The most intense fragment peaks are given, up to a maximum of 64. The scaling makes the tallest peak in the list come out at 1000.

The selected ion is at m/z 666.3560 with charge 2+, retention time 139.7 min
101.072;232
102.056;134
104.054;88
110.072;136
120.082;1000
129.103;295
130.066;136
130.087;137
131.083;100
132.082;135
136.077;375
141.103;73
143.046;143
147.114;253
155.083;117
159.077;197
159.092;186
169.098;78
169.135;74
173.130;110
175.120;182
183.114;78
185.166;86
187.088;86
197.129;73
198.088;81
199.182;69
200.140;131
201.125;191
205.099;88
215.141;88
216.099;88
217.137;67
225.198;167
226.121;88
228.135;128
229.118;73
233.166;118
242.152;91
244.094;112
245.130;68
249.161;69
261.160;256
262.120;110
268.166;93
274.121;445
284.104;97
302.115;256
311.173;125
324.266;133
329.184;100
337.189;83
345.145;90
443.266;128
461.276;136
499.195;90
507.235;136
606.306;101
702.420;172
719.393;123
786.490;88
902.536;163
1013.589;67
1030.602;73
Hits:
1. DWQSILQSLNK (confidence 0.99)
Formula: C59H94N16O19 | Intensity explained: 35% | Backbone bonds with an ion: 6 of 10 | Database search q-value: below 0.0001 | Protein match: ATPase synthesis protein 25, mitochondrial (ATP25, Q59UH7) | Organism: Candida albicans | Observed mass: 1330.697 Da | Residues the ladder does not order: D1-W2, S4-I5, L6-Q7, S8-L9
Assigned peaks: y1+ 147.114, y2+ 261.160, y4+ 461.276, y6+ 702.420, y8+ 902.536, y9+ 1030.602, b2+ 302.115, y1-H2O+ 129.103, y1-NH3+ 130.087, y4-H2O+ 443.266, y9-NH3+ 1013.589, b2-H2O+ 284.104, b4-H2O+ 499.195, a2+ 274.121, int. QSI-H2O 311.173, int. QSI 329.184, immonium Q 101.072, immonium W 159.092

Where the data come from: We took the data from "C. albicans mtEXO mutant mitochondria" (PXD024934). The sample analysed here came from Candida albicans. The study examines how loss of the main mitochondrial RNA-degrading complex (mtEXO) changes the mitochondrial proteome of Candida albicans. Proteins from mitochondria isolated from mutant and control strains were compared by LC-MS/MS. Recorded for this sample: material: isolated mitochondria; extract: FASP trypsin digest. The sample was digested using trypsin. Fragmentation: HCD; instrument: LTQ Orbitrap Elite.